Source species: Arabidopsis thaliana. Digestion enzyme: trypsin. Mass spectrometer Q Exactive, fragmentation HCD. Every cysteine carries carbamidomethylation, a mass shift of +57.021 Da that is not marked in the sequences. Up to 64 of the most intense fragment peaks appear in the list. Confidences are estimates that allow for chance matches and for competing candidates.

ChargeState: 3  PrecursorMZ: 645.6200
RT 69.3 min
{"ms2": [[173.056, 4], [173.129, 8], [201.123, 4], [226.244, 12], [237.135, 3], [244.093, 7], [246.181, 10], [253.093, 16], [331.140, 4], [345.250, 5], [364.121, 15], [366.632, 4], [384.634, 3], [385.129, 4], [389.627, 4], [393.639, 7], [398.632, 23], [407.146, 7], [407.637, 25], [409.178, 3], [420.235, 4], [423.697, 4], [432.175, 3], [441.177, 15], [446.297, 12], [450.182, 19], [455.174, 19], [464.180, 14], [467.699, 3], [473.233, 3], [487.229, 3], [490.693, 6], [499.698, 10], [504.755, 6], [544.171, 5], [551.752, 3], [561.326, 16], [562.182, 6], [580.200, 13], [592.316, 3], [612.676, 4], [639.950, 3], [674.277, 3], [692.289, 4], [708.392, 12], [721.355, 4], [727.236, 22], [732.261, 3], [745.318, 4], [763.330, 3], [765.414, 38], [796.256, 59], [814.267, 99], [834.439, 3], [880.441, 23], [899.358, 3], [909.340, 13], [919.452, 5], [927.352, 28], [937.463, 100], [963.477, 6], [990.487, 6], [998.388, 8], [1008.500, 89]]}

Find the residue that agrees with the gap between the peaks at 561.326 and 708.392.
Subtraction gives 147.066, which matches the residue mass of phenylalanine (F) (147.068).

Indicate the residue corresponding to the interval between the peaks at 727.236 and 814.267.
With a residue mass of 87.032, serine (S) matches the gap of 87.031.

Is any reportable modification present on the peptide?
Yes - oxidation on M6.

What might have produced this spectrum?
DHPDDM(ox)SLAGDGFDTVVK (0.99)

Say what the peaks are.
937.463 y9+; 814.267 b7+; 1008.500 y10+; 796.256 b7-H2O+; 765.414 y7+; 927.352 b8+; 407.637 b7++; 398.632 b7-H2O++; 880.441 y8+; 727.236 b6+; 455.174 b8-H2O++; 561.326 y5+; 253.093 b2+; 364.121 b6++; 464.180 b8++; 580.200 b5+; 909.340 b8-H2O+; 708.392 y6+; 446.297 y4+; 499.698 b9++; 246.181 y2+; 998.388 b9+; 173.129 y3++; 244.093 int(AGD); 504.755 y10++; 562.182 int(PDDM(ox)S); 990.487 y10-H2O+; 490.693 b9-H2O++; 919.452 y9-H2O+; 345.250 y3+; 201.123 int(SL); 173.056 int(GD); 899.358 a8+; 639.950 parent-NH3+++

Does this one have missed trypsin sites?
No site was missed.